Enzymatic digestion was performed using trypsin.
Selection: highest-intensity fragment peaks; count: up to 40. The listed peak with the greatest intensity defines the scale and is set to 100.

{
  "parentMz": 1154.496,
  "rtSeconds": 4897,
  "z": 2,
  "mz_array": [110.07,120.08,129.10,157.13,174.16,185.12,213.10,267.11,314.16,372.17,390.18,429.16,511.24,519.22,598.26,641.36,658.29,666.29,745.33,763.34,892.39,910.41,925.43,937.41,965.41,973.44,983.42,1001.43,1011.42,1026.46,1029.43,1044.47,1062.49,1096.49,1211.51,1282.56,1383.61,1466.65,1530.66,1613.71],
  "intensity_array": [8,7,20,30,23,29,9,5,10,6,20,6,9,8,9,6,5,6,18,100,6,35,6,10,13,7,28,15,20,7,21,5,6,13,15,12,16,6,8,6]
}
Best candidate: AIETTDFM(+15.99)TADWFPFEHSF
Match confidence: 99%
Lower-ranked matches: none found
PTMs: oxidation on M8
Chemical formula: C108H142N22O33S
Calculated monoisotopic mass: 2306.9830 Da
Bonds covered: 10 of 18
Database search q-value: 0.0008
Neutral mass: 2306.977 Da
Peptide ends: one end was not made by the enzyme
Residues whose order the peaks leave open: A1-F7, H17-F19
Explained peaks: 390.18 (y3); 519.22 (y4); 666.29 (y5); 763.34 (y6); 910.41 (y7); 1096.49 (y8); 1211.51 (y9); 1282.56 (y10); 1383.61 (y11); 1530.66 (y12); 1026.46 (b9); 372.17 (y3-H2O); 745.33 (y6-H2O); 892.39 (y7-H2O); 1466.65 (y12-CH4SO); 1613.71 (y13-CH4SO); 157.13 (a2); 267.11 (internal-EH); 511.24 (internal-PFEH); 598.26 (internal-PFEHS); 110.07 (imm(H)); 120.08 (imm(F))